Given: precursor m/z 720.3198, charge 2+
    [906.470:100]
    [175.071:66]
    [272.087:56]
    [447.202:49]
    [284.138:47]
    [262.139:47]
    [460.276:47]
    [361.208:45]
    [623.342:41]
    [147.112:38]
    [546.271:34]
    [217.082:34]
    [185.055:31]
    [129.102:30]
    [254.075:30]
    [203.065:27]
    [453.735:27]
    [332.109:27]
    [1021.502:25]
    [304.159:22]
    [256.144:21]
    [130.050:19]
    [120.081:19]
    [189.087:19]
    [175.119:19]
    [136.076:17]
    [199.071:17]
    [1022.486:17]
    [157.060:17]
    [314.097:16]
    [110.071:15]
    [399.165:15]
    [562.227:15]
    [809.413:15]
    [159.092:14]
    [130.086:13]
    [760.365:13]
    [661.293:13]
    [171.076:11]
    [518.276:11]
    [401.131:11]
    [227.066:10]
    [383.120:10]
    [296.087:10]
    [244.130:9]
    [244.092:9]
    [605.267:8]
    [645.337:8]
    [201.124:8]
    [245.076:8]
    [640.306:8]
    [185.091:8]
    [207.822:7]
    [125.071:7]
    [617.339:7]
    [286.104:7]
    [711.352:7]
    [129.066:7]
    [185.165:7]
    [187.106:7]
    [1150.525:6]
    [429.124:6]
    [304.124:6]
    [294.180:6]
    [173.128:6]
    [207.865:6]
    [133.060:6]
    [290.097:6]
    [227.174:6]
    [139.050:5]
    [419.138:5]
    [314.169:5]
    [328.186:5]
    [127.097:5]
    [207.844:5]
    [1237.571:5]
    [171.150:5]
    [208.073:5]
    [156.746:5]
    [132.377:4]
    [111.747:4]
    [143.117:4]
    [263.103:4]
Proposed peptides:
  DSSEDPWYVVDK: very strong
Modified residues: none | Calculated mass: 1438.6252 Da | Mass error: -0.1 ppm | Cleavages seen: 10 of 11 | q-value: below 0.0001 | Measured neutral mass: 1438.625 Da
What each peak is:
| m/z | ion |
|---|---|
| 147.112 | y1 |
| 262.139 | y2 |
| 361.208 | y3 |
| 460.276 | y4 |
| 623.342 | y5 |
| 809.413 | y6 |
| 906.470 | y7 |
| 453.735 | y7++ |
| 1021.502 | y8 |
| 1150.525 | y9 |
| 1237.571 | y10 |
| 203.065 | b2 |
| 290.097 | b3 |
| 419.138 | b4 |
| 129.102 | y1-H2O |
| 130.086 | y1-NH3 |
| 244.130 | y2-H2O |
| 185.055 | b2-H2O |
| 272.087 | b3-H2O |
| 401.131 | b4-H2O |
| 175.071 | a2 |
| 189.087 | internal SE-CO |
| 199.071 | internal SE-H2O |
| 217.082 | internal SE |
| 227.066 | internal ED-H2O |
| 245.076 | internal ED |
| 256.144 | internal PW-CO |
| 284.138 | internal PW |
| 314.097 | internal SED-H2O |
| 314.169 | internal VVD |
| 332.109 | internal SED |
| 399.165 | internal DPW |
| 447.202 | internal PWY |
| 546.271 | internal PWYV |
| 562.227 | internal DPWY |
| 645.337 | internal PWYVV |
| 760.365 | internal PWYVVD |
| 136.076 | Y immonium |
| 159.092 | W immonium |

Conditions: Digestion of the proteins employed trypsin. Precursors were fragmented using HCD; instrument: Q Exactive.